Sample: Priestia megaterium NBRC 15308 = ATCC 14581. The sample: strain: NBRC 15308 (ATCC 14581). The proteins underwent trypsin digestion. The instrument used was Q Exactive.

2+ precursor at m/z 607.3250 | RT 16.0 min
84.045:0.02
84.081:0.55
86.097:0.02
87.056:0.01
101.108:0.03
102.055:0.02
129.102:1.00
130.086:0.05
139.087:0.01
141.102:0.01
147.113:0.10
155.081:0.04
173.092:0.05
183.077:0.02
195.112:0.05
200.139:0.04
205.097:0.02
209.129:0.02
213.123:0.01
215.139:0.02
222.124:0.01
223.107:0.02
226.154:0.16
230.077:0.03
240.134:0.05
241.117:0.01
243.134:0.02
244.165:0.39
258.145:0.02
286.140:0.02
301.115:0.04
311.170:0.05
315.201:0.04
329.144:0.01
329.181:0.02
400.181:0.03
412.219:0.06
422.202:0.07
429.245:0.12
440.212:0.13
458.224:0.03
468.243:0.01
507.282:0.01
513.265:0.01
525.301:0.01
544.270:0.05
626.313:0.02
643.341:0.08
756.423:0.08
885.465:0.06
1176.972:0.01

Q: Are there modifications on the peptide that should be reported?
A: No, none to report.

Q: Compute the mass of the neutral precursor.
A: Take the m/z, subtract 1.00728, multiply what remains by 2, and you get 1212.635 Da.

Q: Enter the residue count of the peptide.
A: Residues: 11.

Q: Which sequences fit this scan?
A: EAKEIVDNAPK
Certainty: almost certain, 99%

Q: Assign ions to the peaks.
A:
129.10 → y1-18
84.08 → K-17 immonium
244.17 → y2
226.15 → y2-18
440.21 → b4-18
429.25 → y4
147.11 → y1
643.34 → y6
756.42 → y7
885.47 → y8
412.22 → y4-17
544.27 → y5
130.09 → y1-17
311.17 → b3-18
173.09 → a2
301.12 → int(DNA)
315.20 → y3
101.11 → K immonium
400.18 → int(VDNA)
458.22 → b4
86.10 → L/I immonium
183.08 → b2-18
329.18 → b3
84.05 → E-18 immonium
102.06 → a1
626.31 → y6-17
329.14 → int(VDN)
507.28 → y9(2+)
87.06 → N immonium

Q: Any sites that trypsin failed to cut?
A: 1 altogether: after K3.